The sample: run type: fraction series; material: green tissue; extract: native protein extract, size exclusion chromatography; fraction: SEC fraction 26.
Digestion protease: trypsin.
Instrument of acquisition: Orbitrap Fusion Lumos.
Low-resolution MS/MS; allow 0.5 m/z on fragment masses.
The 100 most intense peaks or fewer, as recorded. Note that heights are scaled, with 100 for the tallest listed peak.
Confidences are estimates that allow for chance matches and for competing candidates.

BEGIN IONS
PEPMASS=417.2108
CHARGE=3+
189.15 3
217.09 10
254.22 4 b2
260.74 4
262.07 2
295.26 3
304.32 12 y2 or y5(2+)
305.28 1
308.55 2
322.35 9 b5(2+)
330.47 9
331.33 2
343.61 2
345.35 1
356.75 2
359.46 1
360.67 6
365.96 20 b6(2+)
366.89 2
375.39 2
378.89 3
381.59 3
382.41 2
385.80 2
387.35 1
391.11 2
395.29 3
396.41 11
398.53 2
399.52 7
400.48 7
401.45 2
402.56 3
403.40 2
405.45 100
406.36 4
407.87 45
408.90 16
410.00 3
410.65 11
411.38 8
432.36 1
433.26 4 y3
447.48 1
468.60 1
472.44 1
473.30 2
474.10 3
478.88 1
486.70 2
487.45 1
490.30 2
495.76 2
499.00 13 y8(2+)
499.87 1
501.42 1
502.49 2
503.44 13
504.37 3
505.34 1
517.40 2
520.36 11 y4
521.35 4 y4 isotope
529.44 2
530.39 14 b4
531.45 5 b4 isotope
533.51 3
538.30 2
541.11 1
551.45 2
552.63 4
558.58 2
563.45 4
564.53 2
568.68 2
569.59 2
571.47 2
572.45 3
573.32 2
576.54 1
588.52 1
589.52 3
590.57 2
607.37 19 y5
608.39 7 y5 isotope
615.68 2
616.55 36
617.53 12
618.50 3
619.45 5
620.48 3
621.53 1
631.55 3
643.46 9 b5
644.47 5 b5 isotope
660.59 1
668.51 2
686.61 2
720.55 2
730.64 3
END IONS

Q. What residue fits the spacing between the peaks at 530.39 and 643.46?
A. The two peaks differ by 113.07; this matches leucine or isoleucine (L/I), residue mass 113.08.

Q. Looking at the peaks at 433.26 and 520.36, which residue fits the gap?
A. Spacing 87.10 -> serine (S), residue mass 87.03.

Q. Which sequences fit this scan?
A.
* RPFEISSEER [confident, 99%]